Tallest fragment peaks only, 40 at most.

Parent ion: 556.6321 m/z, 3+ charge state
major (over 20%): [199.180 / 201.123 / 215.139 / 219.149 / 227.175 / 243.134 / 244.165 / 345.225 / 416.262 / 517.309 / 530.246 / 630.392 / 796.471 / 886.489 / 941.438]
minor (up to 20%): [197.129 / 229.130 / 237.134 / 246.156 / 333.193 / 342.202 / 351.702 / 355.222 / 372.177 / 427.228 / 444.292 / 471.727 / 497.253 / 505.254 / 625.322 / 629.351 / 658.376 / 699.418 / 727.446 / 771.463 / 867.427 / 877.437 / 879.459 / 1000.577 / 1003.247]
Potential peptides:
  LM[Oxidation]VHISEDPLTAVAR: 99%
Modified residues: oxidation on M2; From protein: Cell shape-determining protein MreB (mreB-1, Q8KEY5); Protein's organism: Chlorobaculum tepidum; Neutral mass: 1666.874 Da
Annotation: b2-64 = 197.129; y2-17 = 229.130; y2 = 246.156; y3 = 345.225; y7-18^2+ = 355.222; y4 = 416.262; b4 = 497.253; y5 = 517.309; y6 = 630.392; y7 = 727.446; b8-64 = 877.437; b8 = 941.438
Likely co-fragmented peptide: IIDLTEALPK (2+), giving b2 = 227.175; y2 = 244.165; b3 = 342.202; y6 = 658.376; y7 = 771.463; y8 = 886.489

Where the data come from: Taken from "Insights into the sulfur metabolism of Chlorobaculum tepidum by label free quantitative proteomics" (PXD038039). The biological material was derived from Chlorobaculum tepidum TLS. Recorded for this sample: material: whole cell lysate; time: 40 hours post incubation. Digestion was done with trypsin. The spectra were recorded with HCD fragmentation.